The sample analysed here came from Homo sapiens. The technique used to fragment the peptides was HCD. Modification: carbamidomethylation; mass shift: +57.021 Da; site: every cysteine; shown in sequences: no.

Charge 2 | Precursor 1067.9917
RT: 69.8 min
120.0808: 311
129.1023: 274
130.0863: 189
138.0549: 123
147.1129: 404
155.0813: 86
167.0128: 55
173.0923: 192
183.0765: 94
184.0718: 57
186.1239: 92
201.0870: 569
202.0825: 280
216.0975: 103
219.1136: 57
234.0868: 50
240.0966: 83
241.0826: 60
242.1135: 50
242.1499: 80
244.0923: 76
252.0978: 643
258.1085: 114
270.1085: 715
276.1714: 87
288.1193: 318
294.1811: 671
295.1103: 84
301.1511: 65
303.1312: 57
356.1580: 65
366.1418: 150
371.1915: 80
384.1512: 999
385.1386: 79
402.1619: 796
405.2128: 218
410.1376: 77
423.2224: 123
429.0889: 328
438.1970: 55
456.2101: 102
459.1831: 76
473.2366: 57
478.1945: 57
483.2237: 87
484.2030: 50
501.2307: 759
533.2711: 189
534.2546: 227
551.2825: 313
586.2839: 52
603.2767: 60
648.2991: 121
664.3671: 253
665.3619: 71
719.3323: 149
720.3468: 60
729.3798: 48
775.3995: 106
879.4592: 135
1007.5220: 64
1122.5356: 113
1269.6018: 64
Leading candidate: [+42.0106]-ASSNVFSMFDQSQIQEFK
Confidence: 0.99
PTMs: acetylation on the N-terminus | Chemical formula: C94H139N23O32S | Share of listed intensity explained: 79% | Backbone bonds with an ion: 14 of 17 | Taxon: Homo sapiens | Neutral mass: 2133.969 Da
Annotated peaks:
ion	m/z
Imm-F	120.0808
y1-H2O	129.1023
y1-NH3	130.0863
y1	147.1129
a2	173.0923
b2-H2O	183.0765
internal-SN-H2O	184.0718
b2	201.0870
internal-SN	202.0825
internal-QS	216.0975
internal-QE-H2O	240.0966
internal-QI	242.1499
internal-DQ	244.0923
internal-QE	258.1085
b3-H2O	270.1085
y2-H2O	276.1714
b3	288.1193
y2	294.1811
internal-SNV	301.1511
internal-IQE	371.1915
b4-H2O	384.1512
b4-NH3	385.1386
b4	402.1619
y3-H2O	405.2128
y3	423.2224
internal-DQSQ	459.1831
a5	473.2366
internal-FDQS	478.1945
b5-H2O	483.2237
b5-NH3	484.2030
b5	501.2307
y4-H2O	533.2711
y4-NH3	534.2546
y4	551.2825
b6	648.2991
y5	664.3671
y6-NH3	775.3995
y7	879.4592
y8	1007.5220
y9	1122.5356
y10	1269.6018